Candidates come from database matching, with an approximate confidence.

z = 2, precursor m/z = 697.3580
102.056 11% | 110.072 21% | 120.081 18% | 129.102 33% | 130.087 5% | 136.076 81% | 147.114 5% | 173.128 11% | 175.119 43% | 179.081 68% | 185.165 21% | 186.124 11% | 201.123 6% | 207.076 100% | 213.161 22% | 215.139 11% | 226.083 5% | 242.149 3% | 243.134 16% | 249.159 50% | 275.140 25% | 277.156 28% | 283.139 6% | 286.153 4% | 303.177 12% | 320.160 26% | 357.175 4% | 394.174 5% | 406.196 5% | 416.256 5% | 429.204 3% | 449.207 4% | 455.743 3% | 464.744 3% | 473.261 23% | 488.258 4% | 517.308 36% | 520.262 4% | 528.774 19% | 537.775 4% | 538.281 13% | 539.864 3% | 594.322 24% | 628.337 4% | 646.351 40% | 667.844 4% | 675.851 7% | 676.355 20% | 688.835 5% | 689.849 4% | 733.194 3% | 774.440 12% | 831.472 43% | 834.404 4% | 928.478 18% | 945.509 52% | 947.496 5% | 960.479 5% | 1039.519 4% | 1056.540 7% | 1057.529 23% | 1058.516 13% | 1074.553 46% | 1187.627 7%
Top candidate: [+43.0058]-YLENGKETLQR 0.99
Modifications: carbamylation on the N-terminus
Formula: C59H96N18O21
Precursor error: +1.2 ppm
Intensity explained: 67%
Bond coverage: 9 of 10
Annotation: 102.056 imm E | 136.076 imm Y | 175.119 y1 | 179.081 a1 | 186.124 internal-GK | 207.076 b1 | 215.139 internal-TL | 242.149 internal-LQ | 243.134 internal-LE | 286.153 y2-17 | 303.177 y2 | 320.160 b2 | 357.175 internal-LEN | 449.207 b3 | 464.744 y8-17(2+) | 473.261 y8(2+) | 517.308 y4 | 528.774 y9-18(2+) | 537.775 y9(2+) | 594.322 y10(2+) | 628.337 y5-18 | 646.351 y5 | 774.440 y6 | 831.472 y7 | 928.478 y8-17 | 945.509 y8 | 1056.540 y9-18 | 1057.529 y9-17 | 1074.553 y9 | 1187.627 y10

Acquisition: Sample source (organism): Homo sapiens. Sample conditions: material: lung tissue; clinical group: adjacent non-tumor lung; method: label-free LC-MS/MS, Q Exactive, basic reversed-phase fractionation; fraction: bRPLC fraction 06. Proteins were proteolysed with trypsin. Precursor fragmentation: HCD.